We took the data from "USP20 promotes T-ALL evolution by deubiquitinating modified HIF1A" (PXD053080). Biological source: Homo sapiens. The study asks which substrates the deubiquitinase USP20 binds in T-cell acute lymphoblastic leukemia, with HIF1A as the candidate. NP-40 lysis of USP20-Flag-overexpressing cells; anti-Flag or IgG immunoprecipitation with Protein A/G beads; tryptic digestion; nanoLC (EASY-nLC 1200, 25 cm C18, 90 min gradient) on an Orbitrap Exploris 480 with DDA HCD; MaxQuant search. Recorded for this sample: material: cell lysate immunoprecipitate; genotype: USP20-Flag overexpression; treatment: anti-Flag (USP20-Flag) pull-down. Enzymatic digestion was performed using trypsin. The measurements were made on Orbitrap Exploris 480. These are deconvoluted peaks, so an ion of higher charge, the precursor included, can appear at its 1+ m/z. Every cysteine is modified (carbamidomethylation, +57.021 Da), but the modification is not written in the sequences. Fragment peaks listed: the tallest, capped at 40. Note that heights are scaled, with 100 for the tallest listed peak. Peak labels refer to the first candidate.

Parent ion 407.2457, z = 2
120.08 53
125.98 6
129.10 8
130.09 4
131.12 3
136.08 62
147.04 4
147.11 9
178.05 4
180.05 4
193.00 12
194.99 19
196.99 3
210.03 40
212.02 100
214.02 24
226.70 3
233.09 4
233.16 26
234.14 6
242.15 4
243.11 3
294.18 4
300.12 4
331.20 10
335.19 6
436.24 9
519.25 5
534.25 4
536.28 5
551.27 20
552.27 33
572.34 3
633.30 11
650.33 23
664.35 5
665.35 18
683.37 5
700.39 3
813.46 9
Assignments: 147.11 = y1, 234.14 = y2, 331.20 = y3, 572.34 = y5, 700.39 = y6, 242.15 = b2, 129.10 = y1-H2O, 130.09 = y1-NH3, 683.37 = y6-NH3
Sequence: LQQIPSK (0.85); else something unlisted (0.15)
PTMs: none
Precursor mass error: +1.5 ppm
Bond coverage: 5 of 6
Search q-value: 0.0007
Termini: one end was not made by the enzyme